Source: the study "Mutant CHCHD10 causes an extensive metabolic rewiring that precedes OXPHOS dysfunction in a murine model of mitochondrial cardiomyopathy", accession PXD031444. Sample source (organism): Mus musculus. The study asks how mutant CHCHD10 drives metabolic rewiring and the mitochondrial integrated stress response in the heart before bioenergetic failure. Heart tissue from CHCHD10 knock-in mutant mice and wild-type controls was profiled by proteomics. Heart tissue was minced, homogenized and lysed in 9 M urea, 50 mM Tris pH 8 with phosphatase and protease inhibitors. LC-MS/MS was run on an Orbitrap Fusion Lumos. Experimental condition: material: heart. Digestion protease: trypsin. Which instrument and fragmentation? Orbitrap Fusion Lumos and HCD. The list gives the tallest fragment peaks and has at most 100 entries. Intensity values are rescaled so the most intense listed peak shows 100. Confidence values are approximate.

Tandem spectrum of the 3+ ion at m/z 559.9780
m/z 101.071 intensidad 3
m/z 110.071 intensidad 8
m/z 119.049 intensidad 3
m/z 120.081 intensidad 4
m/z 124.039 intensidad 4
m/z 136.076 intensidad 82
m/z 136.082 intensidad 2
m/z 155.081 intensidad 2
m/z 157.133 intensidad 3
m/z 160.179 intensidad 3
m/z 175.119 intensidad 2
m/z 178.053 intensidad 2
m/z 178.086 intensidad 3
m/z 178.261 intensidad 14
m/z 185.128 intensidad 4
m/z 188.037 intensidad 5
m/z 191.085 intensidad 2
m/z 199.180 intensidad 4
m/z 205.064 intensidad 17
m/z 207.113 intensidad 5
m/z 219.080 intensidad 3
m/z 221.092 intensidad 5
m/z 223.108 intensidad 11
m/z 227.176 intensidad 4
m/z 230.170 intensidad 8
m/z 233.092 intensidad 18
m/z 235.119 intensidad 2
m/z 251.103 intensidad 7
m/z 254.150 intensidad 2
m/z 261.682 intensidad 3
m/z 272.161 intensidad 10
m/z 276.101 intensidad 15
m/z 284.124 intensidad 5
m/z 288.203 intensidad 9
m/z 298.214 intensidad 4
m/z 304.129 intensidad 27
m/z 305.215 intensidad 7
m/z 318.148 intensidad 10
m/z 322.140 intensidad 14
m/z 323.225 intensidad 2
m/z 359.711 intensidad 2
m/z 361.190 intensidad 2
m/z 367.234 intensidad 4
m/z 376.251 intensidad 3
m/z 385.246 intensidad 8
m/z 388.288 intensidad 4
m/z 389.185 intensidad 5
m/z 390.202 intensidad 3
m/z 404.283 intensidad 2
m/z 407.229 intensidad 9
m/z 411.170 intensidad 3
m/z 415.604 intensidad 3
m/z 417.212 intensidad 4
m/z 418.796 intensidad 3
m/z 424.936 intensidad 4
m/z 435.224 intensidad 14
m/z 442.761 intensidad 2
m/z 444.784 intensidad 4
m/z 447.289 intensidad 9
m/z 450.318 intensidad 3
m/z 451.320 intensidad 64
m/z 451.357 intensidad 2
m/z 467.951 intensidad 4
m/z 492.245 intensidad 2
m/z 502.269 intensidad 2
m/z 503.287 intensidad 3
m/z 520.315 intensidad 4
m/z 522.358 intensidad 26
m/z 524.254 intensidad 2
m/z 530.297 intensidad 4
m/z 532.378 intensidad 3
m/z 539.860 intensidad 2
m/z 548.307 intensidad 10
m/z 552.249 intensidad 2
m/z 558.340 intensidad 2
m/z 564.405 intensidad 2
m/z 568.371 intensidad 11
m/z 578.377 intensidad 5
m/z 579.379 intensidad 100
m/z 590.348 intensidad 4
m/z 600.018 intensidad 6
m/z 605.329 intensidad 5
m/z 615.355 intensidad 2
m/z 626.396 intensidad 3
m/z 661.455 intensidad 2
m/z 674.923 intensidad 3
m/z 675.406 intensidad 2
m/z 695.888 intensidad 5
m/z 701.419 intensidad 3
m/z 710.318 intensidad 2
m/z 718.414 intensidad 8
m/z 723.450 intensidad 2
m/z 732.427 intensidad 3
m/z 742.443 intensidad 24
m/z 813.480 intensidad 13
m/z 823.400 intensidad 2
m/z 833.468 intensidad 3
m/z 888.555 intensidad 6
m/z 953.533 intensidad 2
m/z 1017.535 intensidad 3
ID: YSALIIGM(ox)AYGAK(tmtpro), 99%
Modified residues: oxidation on M8 and a TMTpro tag on K13
Elemental formula: C71[13C]7H125N15[15N]2O21S
Calculated mass: 1676.9132 Da
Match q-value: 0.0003
From protein: ATP synthase F(0) complex subunit e, mitochondrial (Atp5me, Q06185)
Protein positions: 16-28
Fragment matches: 136.08 Imm-Y; 157.13 int AL-CO; 185.13 int AL; 191.09 int M(ox)A-CO; 199.18 int LI-CO; 205.06 int GM(ox); 219.08 int M(ox)A; 221.09 int YG; 223.11 a2; 227.18 int LI; 233.09 b2-H2O; 251.10 b2; 254.15 int SAL-H2O; 261.68 y2^2; 272.16 int SAL; 276.10 int GM(ox)A; 298.21 int ALI; 304.13 b3-H2O; 305.22 tag ion; 318.15 int IGM(ox); 322.14 b3; 385.25 int SALI; 389.19 int IGM(ox)A; 407.23 a4; 417.21 b4-H2O; 435.22 b4; 451.32 y1; 520.32 a5; 522.36 y2; 530.30 b5-H2O; 548.31 b5; 579.38 y3; 718.41 b7; 742.44 y4; 813.48 y5; 953.53 y7-CH4SO; 1017.54 y7